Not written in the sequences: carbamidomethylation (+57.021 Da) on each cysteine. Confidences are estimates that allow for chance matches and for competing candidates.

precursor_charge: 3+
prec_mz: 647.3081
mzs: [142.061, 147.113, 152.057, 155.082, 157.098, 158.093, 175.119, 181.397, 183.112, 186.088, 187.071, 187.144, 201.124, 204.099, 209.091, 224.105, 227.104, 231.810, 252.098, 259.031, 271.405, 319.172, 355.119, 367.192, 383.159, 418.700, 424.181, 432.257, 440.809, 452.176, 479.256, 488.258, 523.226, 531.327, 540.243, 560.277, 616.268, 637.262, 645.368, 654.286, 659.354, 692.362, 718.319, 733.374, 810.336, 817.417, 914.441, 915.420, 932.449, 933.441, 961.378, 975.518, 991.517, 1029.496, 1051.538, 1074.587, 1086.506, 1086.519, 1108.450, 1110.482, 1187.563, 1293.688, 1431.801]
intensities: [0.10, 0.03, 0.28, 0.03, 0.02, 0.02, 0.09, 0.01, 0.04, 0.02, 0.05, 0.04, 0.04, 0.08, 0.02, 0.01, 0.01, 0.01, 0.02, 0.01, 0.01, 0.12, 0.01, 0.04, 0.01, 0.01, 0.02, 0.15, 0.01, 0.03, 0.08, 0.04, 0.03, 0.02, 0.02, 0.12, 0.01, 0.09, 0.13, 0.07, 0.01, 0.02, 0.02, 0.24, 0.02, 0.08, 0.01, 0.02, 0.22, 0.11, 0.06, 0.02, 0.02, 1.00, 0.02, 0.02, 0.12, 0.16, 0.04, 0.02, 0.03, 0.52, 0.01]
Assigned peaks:
- 155.082: GP internal
- 158.093: y1-NH3
- 175.119: y1
- 183.112: VT-H2O internal
- 186.088: AN internal
- 201.124: VT internal
- 209.091: PE-H2O internal
- 227.104: PE internal
- 252.098: b3-NH3
- 319.172: y3
- 432.257: y4
- 452.176: b5-NH3
- 531.327: y5
- 540.243: b6
- 637.262: b7-NH3
- 645.368: y6
- 654.286: b7
- 817.417: y8
- 914.441: y9-H2O
- 915.420: y9-NH3
- 932.449: y9
- 1029.496: y10
- 1086.519: y11
- 1187.563: y12
Suggested sequence: NGPEAANVTGPN(deam)GDNVIGSR, very high
Error: -0.3 ppm | Explained intensity: 51% | Source protein: CSD domain-containing protein (cey-2, P91306)

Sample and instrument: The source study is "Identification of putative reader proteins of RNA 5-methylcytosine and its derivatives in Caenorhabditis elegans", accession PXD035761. Sample: Caenorhabditis elegans. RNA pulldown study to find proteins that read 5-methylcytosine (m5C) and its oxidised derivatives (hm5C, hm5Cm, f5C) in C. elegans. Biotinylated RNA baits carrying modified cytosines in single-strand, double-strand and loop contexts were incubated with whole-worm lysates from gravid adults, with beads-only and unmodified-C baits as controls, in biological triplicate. Recorded for this sample: material: whole worm lysate, RNA bait pulldown; time: gravid adult; medium: NGM plates with E. coli HB101. Proteolytic enzyme: trypsin. Instrument | Q Exactive. Where isotope peaks gave a fragment's charge, it was converted to its singly charged m/z.